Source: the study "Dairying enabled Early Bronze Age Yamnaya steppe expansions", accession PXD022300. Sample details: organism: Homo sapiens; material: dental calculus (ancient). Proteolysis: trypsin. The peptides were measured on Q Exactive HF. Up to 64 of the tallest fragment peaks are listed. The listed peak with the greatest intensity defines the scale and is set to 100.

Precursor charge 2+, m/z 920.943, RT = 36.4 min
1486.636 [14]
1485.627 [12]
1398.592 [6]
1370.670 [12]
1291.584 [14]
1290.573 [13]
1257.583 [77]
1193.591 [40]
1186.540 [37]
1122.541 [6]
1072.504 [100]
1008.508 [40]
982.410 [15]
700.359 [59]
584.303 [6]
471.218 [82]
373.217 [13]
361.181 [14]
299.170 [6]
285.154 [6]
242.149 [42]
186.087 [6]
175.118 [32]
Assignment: DAVNAIANPQM(+15.99)PEIGER [fairly confident]
Elemental formula: C76H125N23O28S; Stretches of unproven order: D1-A5, P9-M11, P12-I14, G15-E16
Identified fragments:
175.118 y1
186.087 internal NA
285.154 internal AVN
299.170 internal NAI
361.181 y3
471.218 b5
584.303 b6
700.359 y6
1008.508 y9-CH4SO
1072.504 y9
1122.541 y10-CH4SO
1186.540 y10
1193.591 y11-CH4SO
1257.583 y11
1370.670 y12